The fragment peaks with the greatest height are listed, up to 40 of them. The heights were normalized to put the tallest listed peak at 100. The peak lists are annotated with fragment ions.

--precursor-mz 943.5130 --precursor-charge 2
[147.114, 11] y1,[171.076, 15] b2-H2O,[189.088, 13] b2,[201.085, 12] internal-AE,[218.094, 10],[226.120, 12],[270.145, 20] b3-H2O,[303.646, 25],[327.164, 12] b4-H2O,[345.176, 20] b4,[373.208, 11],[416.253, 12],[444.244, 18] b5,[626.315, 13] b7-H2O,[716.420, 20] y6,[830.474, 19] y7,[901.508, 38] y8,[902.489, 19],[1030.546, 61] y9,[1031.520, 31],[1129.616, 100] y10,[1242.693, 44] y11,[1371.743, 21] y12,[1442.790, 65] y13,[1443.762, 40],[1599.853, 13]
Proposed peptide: TSVGVAEIVEANNQLTLK
Estimated confidence: secure
Modified residues: none; Elemental formula: C81H140N22O29; Error: -2.2 ppm; Intensity explained: 75%; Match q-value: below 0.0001; Source protein: Dihydrolipoyl dehydrogenase (lpdA, A0AAX1K1Q3); Position in protein: 350-367; Species: Streptococcus mutans; Measured neutral mass: 1885.011 Da; Stretches of unproven order: T1-S2, V3-G4, N13-L17

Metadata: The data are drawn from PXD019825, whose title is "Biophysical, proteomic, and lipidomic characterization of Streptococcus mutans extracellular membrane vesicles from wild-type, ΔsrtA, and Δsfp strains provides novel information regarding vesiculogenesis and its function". The sample was sourced from Streptococcus mutans serotype C. Sample details: material: cytoplasmic membrane; medium: Terleckyj defined medium; genotype: srtA deletion. The enzyme used for digestion was trypsin. The spectra were recorded on Q Exactive HF.